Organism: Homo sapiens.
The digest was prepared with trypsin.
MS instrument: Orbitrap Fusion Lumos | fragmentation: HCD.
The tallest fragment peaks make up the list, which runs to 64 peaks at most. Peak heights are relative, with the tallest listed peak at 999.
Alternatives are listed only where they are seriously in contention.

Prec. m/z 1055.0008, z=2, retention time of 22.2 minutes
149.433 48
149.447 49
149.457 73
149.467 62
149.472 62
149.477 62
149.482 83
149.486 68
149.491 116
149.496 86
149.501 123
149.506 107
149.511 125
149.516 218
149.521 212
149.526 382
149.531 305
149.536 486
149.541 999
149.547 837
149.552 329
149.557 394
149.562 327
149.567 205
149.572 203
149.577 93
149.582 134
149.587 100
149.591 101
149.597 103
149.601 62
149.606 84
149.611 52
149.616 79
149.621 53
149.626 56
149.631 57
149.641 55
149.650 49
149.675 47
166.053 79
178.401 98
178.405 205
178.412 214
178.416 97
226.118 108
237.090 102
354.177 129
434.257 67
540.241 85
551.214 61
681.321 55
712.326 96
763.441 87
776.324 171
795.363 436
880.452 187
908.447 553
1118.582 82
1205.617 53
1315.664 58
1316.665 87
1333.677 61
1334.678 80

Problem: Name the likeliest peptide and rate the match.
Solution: {"[+304.2071]-EC[+57.0215]SNIPLSQPQQGEAM[+15.9949]": 0.99}

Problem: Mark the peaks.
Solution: b5 = 908.45, b4 = 795.36, a5 = 880.45, y7 = 776.32, y2 = 237.09, y7-CH4SO = 712.33, b9-H2O isotope = 1316.67, b7 = 1118.58, b9 isotope = 1334.68, y1 = 166.05, b1 = 434.26, b9 = 1333.68, y5 = 551.21, b9-H2O = 1315.66, b3 = 681.32, b8 = 1205.62

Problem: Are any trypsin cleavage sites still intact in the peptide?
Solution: Missed sites: 0.

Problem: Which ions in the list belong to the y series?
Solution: y1, y2, y5 and y7.